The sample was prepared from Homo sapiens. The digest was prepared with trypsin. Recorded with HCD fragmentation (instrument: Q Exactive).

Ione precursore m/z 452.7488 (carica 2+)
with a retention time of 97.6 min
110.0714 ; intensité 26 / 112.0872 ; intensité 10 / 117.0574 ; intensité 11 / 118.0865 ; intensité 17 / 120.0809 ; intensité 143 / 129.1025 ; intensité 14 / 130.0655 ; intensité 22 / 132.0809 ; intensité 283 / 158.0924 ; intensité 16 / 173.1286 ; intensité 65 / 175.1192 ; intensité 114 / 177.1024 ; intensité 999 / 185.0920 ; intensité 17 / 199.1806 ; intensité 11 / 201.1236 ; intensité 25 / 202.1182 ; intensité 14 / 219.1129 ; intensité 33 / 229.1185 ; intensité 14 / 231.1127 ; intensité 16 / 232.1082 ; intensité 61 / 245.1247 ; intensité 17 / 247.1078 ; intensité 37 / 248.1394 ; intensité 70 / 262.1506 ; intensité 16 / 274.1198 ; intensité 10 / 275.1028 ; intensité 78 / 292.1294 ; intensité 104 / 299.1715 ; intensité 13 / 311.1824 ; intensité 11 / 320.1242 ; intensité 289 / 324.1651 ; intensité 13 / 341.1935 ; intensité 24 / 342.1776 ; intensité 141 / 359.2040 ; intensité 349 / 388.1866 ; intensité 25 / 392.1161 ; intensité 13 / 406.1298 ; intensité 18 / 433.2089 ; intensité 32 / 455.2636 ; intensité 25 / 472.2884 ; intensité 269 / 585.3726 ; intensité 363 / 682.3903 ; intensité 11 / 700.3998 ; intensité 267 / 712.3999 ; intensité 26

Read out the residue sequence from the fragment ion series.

Converting the precursor at m/z 452.7488 (2+) to neutral mass gives 903.483 Da.

The y ladder begins at 19.018 (water plus a proton) and is read from the C-terminus:
y1 175.1192: +156.1014 = R
y2 262.1506: +87.0314 = S
y3 359.2040: +97.0534 = P
y4 472.2884: +113.0844 = L/I
y5 585.3726: +113.0842 = L/I
y6 700.3998: +115.0272 = D
From the final y ion to the whole peptide (MH+): 204.09 = F with the terminal +57.02

Reading the b ions from the N-terminus, with a proton (1.007) as the start:
b 320.1242: +319.1169 = a gap, left open
b 433.2089: +113.0847 = L/I

[Carbamidomethyl]-FDILPSR is the matched peptide, and its calculated mass is 903.481 Da. The masses do not tell L from I, so that choice is not read from the ladders.

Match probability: 0.90
Assigned peaks: 112.0872 is imm(R-17), 120.0809 is imm(F), 158.0924 is y1-17, 175.1192 is y1, 177.1024 is a1, 185.0920 is int(PS), 201.1236 is int(DI-28), 229.1185 is int(DI), 245.1247 is y2-17, 262.1506 is y2, 292.1294 is a2, 320.1242 is b2, 341.1935 is y3-18, 342.1776 is y3-17, 359.2040 is y3, 433.2089 is b3, 455.2636 is y4-17, 472.2884 is y4, 585.3726 is y5, 682.3903 is y6-18, 700.3998 is y6